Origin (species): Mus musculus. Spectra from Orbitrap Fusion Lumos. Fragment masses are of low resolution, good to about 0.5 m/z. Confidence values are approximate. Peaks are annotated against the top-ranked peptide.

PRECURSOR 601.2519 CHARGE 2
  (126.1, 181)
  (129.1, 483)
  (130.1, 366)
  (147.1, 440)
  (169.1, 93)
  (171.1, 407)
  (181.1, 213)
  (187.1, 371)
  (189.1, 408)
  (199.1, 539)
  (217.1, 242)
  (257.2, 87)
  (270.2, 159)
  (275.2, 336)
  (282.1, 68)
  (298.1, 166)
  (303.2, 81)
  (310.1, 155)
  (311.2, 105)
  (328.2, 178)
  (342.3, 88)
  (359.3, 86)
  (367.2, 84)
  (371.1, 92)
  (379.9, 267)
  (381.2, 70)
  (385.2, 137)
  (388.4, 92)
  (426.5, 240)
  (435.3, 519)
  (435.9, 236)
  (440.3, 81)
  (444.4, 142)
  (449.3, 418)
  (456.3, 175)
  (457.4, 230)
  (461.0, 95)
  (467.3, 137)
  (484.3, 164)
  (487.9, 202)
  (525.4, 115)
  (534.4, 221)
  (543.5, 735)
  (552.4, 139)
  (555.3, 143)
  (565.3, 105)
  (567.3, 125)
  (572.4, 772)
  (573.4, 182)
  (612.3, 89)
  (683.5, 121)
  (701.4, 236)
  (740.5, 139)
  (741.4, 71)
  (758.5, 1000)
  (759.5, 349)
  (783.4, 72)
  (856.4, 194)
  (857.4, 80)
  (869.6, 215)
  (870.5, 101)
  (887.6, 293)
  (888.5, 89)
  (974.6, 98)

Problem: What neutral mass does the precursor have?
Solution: A neutral mass of 1200.489 Da follows from (m/z − 1.00728) × 2.

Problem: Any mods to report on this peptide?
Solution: Yes - phosphorylation on S7.

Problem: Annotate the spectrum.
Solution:
| m/z | ion |
|---|---|
| 147.1 | y1 +K |
| 275.2 | y2 +K |
| 388.4 | y3 +L |
| 555.3 | y4 +S[Phospho] |
| 856.4 | y7 +GED |
| 217.1 | b2 +ES |
| 129.1 | y1-H2O |
| 257.2 | y2-H2O |
| 457.4 | y4-H3PO4 |
| 572.4 | y5-H3PO4 |
| 701.4 | y6-H3PO4 |
| 758.5 | y7-H3PO4 |
| 379.9 | y7-H3PO4^2 |
| 887.6 | y8-H3PO4 |
| 444.4 | y8-H3PO4^2 |
| 974.6 | y9-H3PO4 |
| 199.1 | b2-H2O |
| 328.2 | b3-H2O |
| 385.2 | b4-H2O |
| 189.1 | a2 |
| 552.4 | p-H3PO4^2 |
| 573.4 | y5-H3PO4 M+1 |
| 759.5 | y7-H3PO4 M+1 |
| 857.4 | y7 M+1 |
| 888.5 | y8-H3PO4 M+1 |

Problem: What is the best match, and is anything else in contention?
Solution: ESEGEDS[Phospho]LKK
Confidence: 0.99
Alternative assignments: none

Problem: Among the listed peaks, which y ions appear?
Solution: y1, y2, y3, y4 and y7.

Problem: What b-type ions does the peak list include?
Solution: b2.